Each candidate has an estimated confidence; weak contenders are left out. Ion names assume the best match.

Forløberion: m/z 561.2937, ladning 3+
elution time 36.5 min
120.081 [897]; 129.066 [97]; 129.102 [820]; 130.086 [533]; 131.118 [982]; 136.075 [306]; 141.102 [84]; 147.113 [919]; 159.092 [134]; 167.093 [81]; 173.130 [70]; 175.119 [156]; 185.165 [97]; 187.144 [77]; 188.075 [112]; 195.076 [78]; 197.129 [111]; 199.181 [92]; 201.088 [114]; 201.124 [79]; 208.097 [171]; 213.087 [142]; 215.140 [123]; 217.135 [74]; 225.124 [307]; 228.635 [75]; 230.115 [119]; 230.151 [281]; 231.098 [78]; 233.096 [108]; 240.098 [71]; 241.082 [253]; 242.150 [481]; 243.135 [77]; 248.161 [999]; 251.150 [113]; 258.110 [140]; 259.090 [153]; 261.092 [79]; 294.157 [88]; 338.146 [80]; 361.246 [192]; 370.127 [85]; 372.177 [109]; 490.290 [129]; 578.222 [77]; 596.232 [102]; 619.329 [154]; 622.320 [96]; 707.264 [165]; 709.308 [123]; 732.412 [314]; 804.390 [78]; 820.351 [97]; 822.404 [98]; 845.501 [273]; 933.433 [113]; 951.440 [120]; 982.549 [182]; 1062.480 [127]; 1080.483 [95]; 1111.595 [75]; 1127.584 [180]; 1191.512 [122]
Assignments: 147.113 is y1; 248.161 is y2; 361.246 is y3; 490.290 is y4; 619.329 is y5; 732.412 is y6; 845.501 is y7; 982.549 is y8; 1111.595 is y9; 242.150 is b2; 129.102 is y1-H2O; 130.086 is y1-NH3; 230.151 is y2-H2O; 225.124 is b2-NH3; 820.351 is b7-NH3; 933.433 is b8-NH3; 338.146 is internal AEH; 372.177 is internal LEE
Best match: IQEEAEHLLEEITK [99%]
Theoretical neutral mass: 1680.8570 Da
Precursor error: +1.3 ppm
Share of listed intensity explained: 47%
Backbone bonds with an ion: 10 of 13
Observed mass: 1680.859 Da

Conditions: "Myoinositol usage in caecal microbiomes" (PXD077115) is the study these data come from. Derived from Gallus gallus. The study asks how gut bacteria of laying hens use myo-inositol, using anaerobic enrichment cultures from ileal and caecal digesta of three hens grown in minimal medium without myo-inositol, with unlabelled myo-inositol or with 13C-labelled myo-inositol. Cultures were sampled over a 36 h time course for metaproteomics with protein stable-isotope probing and 13C-NMR metabolomics. Recorded for this sample: material: enrichment culture cell pellet from caecal digesta; treatment: 13C-labelled myo-inositol, 1 mM; dose: 1 mM; time: 8 hour incubation; medium: anaerobic minimal medium, 39 °C. Proteins were digested with trypsin. Note that the data were acquired on Q Exactive HF with HCD fragmentation.